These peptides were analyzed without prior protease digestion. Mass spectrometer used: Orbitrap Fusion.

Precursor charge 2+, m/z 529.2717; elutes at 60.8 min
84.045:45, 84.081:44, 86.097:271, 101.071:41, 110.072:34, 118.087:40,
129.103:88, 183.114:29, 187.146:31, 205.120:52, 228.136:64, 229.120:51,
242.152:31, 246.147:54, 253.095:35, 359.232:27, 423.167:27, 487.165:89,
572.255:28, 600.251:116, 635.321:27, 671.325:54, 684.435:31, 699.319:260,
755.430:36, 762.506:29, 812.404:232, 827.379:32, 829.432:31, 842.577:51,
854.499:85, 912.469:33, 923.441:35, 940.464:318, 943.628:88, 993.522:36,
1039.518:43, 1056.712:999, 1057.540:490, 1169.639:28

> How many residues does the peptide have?
A total of 9 residues.

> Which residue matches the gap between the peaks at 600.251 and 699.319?
Observed 99.068, residue mass 99.068, matched to valine (V).

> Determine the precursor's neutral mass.
With 1.00728 as the proton mass, (m/z − 1.00728) × 2 = 1056.529 Da.

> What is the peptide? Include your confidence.
SM(ox)HDLVLQV, confident, 99%

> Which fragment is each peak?
84.045 Q-NH3 immonium, 86.097 L/I immonium, 101.071 Q immonium, 110.072 H immonium, 118.087 y1, 228.136 y2-H2O, 229.120 y2-NH3, 246.147 y2, 359.232 y3, 423.167 b4-CH4SO, 487.165 b4, 572.255 a5, 600.251 b5, 635.321 b6-CH4SO, 671.325 a6, 699.319 b6, 812.404 b7, 912.469 a8, 923.441 b8-NH3, 940.464 b8, 1057.540 prec

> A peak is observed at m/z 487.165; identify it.
m/z 487.165 is due to b4, that is, the first 4 residues (SMHD), charge 1+.